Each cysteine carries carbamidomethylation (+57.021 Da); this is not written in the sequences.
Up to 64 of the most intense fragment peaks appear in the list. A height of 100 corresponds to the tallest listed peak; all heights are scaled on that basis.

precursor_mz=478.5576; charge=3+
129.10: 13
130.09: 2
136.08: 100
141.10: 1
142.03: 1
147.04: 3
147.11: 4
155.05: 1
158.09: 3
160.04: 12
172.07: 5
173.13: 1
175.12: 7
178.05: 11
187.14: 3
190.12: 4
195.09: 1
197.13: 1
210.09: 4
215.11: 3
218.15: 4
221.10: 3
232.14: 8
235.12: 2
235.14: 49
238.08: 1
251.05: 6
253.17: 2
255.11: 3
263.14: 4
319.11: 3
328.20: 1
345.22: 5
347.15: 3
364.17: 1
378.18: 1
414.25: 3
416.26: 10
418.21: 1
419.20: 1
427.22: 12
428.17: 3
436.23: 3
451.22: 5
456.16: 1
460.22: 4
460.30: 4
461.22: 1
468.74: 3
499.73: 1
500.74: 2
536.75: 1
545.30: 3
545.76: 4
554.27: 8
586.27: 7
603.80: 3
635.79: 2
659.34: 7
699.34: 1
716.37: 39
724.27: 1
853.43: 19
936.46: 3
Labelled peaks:
136.08 imm Y
158.09 y1-NH3
172.07 internal GN
175.12 y1
195.09 internal HG
215.11 y2-NH3
232.14 y2
235.14 a2
263.14 b2
319.11 internal GNM(+15.99)
328.20 y3-NH3
345.22 y3
416.26 y4
418.21 y8-H2O^2+
427.22 y8^2+
456.16 internal GNM(+15.99)H
468.74 y9-CH4SO^2+
500.74 y9^2+
545.30 y5
554.27 y11-CH4SO^2+
586.27 y11^2+
603.80 y12-CH4SO^2+
635.79 y12^2+
659.34 y6
699.34 y7-NH3
716.37 y7
853.43 y8
936.46 y9-CH4SO
Match: YVGNM(+15.99)HGNEALGR (secure)
Mods: oxidation on M5
Elemental formula: C59H92N20O20S
Monoisotopic mass: 1432.6517 Da
Precursor mass error: -0.5 ppm
Intensity explained: 72%
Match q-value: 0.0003
From protein: Carboxypeptidase N catalytic chain (CPN1, P15169)
Protein positions: 81-93
Taxon: Homo sapiens
Precursor neutral mass: 1432.651 Da

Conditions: The sample comes from Homo sapiens. Recorded for this sample: material: serum; clinical group: HLA-conferred type 1 diabetes risk. The peptides result from digestion with trypsin. How were the spectra acquired? On Q Exactive HF, using HCD.